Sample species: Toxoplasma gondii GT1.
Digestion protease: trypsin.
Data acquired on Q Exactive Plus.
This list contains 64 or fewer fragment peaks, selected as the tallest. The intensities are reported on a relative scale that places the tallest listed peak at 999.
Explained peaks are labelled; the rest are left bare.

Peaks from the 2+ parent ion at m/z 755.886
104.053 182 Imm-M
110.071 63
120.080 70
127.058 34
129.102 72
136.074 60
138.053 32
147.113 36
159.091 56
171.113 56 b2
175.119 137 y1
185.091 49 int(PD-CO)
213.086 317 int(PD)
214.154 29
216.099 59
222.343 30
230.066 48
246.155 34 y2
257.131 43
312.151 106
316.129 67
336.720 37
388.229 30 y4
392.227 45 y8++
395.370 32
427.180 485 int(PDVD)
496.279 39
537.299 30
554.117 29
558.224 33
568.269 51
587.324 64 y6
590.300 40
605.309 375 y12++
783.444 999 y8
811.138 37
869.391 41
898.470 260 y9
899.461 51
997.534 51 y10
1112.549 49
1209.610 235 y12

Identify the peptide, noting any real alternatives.
IGMPDVDPVAQAAAR
Posterior probability: 99%
Alternative assignments: nothing close

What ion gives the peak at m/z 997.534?
Assignment for m/z 997.534: y10, i.e. the last 10 residues (VDPVAQAAAR), charge 1+.

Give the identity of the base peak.
The peak at m/z 783.444 is y8: the last 8 residues (PVAQAAAR), charge 1+.